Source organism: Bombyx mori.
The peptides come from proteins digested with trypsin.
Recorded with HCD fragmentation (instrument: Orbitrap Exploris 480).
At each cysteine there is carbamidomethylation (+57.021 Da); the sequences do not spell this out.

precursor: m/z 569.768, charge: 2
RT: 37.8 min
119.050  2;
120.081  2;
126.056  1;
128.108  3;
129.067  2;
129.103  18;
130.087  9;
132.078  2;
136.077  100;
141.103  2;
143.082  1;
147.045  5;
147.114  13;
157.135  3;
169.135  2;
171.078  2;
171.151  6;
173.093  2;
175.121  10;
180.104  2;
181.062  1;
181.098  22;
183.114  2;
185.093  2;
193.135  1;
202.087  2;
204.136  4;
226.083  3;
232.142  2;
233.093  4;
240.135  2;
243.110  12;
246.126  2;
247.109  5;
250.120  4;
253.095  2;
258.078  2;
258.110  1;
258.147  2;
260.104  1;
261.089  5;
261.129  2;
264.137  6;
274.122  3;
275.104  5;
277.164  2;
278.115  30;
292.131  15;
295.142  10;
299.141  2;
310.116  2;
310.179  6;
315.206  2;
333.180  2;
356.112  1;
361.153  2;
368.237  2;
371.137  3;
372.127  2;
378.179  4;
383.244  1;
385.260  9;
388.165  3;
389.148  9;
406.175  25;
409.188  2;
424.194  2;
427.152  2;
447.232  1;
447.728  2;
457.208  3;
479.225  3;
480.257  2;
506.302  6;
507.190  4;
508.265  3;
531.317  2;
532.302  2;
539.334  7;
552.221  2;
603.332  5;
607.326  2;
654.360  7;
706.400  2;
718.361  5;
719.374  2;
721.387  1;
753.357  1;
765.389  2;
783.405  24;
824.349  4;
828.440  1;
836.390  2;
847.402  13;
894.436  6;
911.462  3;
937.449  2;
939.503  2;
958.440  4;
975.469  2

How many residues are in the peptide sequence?
The peptide has 9 residues.

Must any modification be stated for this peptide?
Yes, the peptide bears oxidation on M6.

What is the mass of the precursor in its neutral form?
From (m/z − 1.00728) × 2 we get 1137.521 Da.

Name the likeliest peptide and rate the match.
YQEDAM[+15.9949]PIR
Confidence: 0.99

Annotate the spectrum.
175.121 (y1) | 385.260 (y3) | 532.302 (y4) | 603.332 (y5) | 718.361 (y6) | 847.402 (y7) | 975.469 (y8) | 292.131 (b2) | 368.237 (y3-NH3) | 539.334 (y5-CH4SO) | 654.360 (y6-CH4SO) | 783.405 (y7-CH4SO) | 911.462 (y8-CH4SO) | 958.440 (y8-NH3) | 479.225 (y8-H2O 2+) | 274.122 (b2-H2O) | 275.104 (b2-NH3) | 264.137 (a2) | 136.077 (Imm-Y)
Further peaks fit a co-eluting peptide: VVDGHVVVEGK, 2+, precursor 569.32. Ions: 147.114 (y1) | 204.136 (y2) | 333.180 (y3) | 531.317 (y5) | 607.326 (b6) | 939.503 (y9)